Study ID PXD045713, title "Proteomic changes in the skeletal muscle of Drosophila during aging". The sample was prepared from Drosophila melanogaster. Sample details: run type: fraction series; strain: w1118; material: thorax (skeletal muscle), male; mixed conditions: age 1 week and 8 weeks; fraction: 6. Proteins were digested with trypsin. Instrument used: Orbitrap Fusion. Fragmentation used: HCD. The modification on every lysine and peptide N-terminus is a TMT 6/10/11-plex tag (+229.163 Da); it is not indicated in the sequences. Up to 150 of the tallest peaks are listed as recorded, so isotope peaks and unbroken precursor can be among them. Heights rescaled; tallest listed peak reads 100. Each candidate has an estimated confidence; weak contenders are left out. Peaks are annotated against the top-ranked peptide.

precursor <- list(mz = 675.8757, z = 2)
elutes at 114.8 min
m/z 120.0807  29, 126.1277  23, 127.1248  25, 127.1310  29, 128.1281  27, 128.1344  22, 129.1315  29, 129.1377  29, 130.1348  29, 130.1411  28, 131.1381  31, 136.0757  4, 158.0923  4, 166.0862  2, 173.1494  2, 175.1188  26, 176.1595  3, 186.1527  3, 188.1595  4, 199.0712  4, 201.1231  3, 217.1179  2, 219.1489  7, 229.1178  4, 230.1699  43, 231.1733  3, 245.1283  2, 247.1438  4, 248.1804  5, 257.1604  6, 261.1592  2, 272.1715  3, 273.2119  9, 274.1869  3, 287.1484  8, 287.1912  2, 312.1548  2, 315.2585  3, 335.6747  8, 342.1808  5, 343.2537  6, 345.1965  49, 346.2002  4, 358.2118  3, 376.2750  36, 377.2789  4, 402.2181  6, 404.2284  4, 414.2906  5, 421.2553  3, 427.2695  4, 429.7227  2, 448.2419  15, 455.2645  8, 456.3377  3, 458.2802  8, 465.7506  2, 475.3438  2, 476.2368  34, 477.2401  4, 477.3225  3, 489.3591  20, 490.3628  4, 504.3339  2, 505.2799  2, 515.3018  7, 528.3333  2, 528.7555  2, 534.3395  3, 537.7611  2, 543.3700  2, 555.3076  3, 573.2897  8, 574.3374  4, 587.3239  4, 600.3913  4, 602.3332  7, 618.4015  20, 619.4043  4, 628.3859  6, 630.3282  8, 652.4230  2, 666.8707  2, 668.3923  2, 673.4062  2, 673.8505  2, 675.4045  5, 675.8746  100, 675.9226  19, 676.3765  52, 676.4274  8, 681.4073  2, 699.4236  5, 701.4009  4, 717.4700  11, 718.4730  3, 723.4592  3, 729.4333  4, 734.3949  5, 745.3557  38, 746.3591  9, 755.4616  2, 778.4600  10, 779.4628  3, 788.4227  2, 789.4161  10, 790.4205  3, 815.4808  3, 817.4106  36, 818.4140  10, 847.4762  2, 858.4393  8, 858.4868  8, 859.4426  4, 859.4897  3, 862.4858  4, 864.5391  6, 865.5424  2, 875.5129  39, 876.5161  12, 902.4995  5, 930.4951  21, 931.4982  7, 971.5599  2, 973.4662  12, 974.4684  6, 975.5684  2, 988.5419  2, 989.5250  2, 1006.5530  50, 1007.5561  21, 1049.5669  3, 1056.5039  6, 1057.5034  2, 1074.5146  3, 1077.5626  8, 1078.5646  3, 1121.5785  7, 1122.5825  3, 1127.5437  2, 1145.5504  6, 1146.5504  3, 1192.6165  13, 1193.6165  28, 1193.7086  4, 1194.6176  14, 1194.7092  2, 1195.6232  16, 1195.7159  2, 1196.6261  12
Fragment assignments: y1 175.1188, y2 274.1869, y3 421.2553, y4 534.3395, y5 681.4073, y6 778.4600, y7 875.5129, y8 1006.5530, b1 345.1965, b2 476.2368, b3 573.2897, b5 817.4106, b6 930.4951, b7 1077.5626, y1-NH3 158.0923, y2-NH3 257.1604, y3-NH3 404.2284, y7-NH3 858.4868, y8-NH3 989.5250, a2 448.2419, a5 789.4161, a6 902.4995, a7 1049.5669, parent-H2O 2+ 666.8707, parent 2+ 675.8746, internal-FV-CO 219.1489, internal-PF 245.1283, internal-FV 247.1438, internal-FL 261.1592, internal-PPF 342.1808, internal-PFL 358.2118, internal-PPFL 455.2645, internal-PFLF 505.2799, internal-PPFLF 602.3332, internal-PPFLFV 701.4009, Imm-F 120.0807, tag ion 230.1699, reporter ion 126.1277, reporter ion 127.1248, reporter ion 127.1310, reporter ion 128.1281, reporter ion 128.1344, reporter ion 129.1315, reporter ion 129.1377, reporter ion 130.1348, reporter ion 130.1411, reporter ion 131.1381, tag ion isotope 231.1733, b1 isotope 346.2002, b2 isotope 477.2401, parent 2+ isotope 676.3765, y6 isotope 779.4628, a5 isotope 790.4205, b5 isotope 818.4140, y7-NH3 isotope 859.4897, y7 isotope 876.5161, b6 isotope 931.4982, y8 isotope 1007.5561, b7 isotope 1078.5646
Putative IDs:
1. DMPPFLFVR - 0.99
Modified residues: only the fixed ones | Molecular formula: C62[13C]4H100N13[15N]O14S | Mass error: -0.0 ppm | Matched intensity: 64% | From protein: Sodium chloride cotransporter 69, isoform E (Ncc69, M9PI37) | Protein positions: 1188-1196 | Organism: Drosophila melanogaster | Precursor neutral mass: 1349.737 Da | Stretches of unproven order: none